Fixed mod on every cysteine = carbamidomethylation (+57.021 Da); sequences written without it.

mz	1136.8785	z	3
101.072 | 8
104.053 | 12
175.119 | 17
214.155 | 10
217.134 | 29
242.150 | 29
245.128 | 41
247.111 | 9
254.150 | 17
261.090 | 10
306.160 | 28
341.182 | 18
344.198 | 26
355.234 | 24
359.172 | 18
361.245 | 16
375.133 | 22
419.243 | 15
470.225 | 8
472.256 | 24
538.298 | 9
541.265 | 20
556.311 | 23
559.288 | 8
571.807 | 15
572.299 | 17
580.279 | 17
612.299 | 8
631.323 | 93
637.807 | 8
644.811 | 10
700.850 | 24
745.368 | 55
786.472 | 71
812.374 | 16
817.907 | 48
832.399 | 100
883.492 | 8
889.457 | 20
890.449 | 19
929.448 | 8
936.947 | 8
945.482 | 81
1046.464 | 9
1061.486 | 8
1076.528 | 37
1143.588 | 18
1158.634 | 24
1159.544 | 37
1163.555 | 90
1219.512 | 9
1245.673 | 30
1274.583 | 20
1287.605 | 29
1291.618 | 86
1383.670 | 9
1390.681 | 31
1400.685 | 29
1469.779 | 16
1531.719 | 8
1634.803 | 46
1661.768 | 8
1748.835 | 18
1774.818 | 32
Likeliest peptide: QLLSNPEM(+15.99)MVQIMENPFVQSMLSNPDLMR
Assignment confidence: likely
Runners-up: QLLSNPEMM(+15.99)VQIMENPFVQSMLSNPDLMR (unlikely)
Same sequence; the site is what is uncertain.
From protein: Ubiquilin-1 (UBQLN1, Q9UMX0)
Residues: 178-206
Precursor neutral mass: 3407.614 Da
Identified fragments for the first candidate: y1 at 175.119, y2 at 306.160, y3 at 419.243, y5 at 631.323, y6 at 745.368, y7 at 832.399, y8 at 945.482, y9 at 1076.528, y10 at 1163.555, y11 at 1291.618, y12 at 1390.681, y14 at 1634.803, y14^2 at 817.907, y15 at 1748.835, b2 at 242.150, b3 at 355.234, b5 at 556.311, b8 at 929.448, b10 at 1159.544, b11 at 1287.605, b12 at 1400.685, b13 at 1531.719, b15 at 1774.818, y11-NH3 at 1274.583, b5-H2O at 538.298, b12-NH3 at 1383.670, a1 at 101.072, a2 at 214.155, internal-PF-CO at 217.134, internal-PF at 245.128, internal-ME at 261.090, internal-PFV at 344.198, internal-MVQ at 359.172, internal-MEN at 375.133, internal-MVQI at 472.256, internal-PFVQS at 559.288, immonium M at 104.053

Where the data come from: The sample was prepared from Homo sapiens. The sample: material: cells; strain: 143B.TK- and its rho0 derivative (mixed); method: SILAC labelling, Q Exactive; silac mix: rho0 cells versus parental 143B.TK- cells. The digesting enzyme was trypsin. Fragmentation = HCD.